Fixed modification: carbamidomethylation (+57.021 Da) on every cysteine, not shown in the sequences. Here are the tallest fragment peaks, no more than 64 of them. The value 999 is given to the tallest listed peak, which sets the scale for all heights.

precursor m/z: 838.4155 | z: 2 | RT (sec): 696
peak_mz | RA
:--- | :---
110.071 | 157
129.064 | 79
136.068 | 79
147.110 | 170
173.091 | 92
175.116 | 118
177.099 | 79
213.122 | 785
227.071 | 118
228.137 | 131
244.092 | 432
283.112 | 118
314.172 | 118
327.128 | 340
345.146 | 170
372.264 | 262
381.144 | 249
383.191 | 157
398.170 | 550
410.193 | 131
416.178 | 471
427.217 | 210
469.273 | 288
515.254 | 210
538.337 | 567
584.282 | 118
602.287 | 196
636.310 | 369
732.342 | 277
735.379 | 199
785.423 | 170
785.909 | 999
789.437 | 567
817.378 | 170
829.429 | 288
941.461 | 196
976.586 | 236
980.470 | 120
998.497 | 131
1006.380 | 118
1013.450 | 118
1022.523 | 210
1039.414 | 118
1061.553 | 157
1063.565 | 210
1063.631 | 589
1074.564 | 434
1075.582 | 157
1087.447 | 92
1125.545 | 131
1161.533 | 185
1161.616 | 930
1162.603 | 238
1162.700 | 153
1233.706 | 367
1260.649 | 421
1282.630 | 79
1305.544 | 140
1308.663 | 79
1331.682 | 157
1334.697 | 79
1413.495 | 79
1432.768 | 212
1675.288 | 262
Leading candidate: DQTAVSPLEVPS[Phospho]PKK (confident)
Mods: phosphorylation on S12; Calculated mass: 1674.8230 Da; Precursor error: -3.9 ppm; Cleavages seen: 9 of 14; Residues whose order the peaks leave open: D1-Q2, P7-E9, P11-S12, P13-K14
What each peak is: {"y1": 147.110, "TA internal": 173.091, "b2-NH3": 227.071, "b2": 244.092, "b3-H2O": 327.128, "b3": 345.146, "y3": 372.264, "b4-H2O": 398.170, "b4": 416.178, "SPLE internal": 427.217, "b5": 515.254, "y5-H3PO4": 538.337, "b6": 602.287, "y5": 636.310, "y6": 735.379, "precursor-H3PO4^2+": 789.437, "precursor-H2O^2+": 829.429, "b9": 941.461, "y9-H3PO4": 976.586, "b10-H2O": 1022.523, "y10-H3PO4": 1063.631, "y9": 1074.564, "y11-H3PO4": 1162.700, "y12-H3PO4": 1233.706, "y11": 1260.649, "y12": 1331.682, "y13": 1432.768}

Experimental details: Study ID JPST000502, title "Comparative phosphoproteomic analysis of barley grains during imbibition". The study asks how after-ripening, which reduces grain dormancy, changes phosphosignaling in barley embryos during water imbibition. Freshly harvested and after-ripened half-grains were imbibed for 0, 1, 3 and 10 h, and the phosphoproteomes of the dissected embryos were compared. The sample: organism: Hordeum vulgare; strain: Golden Promise; material: embryo; extract: phosphopeptide enrichment (HAMMOC, titania). Protein digestion was performed with trypsin. The experiment used TripleTOF 5600 as its mass spectrometer.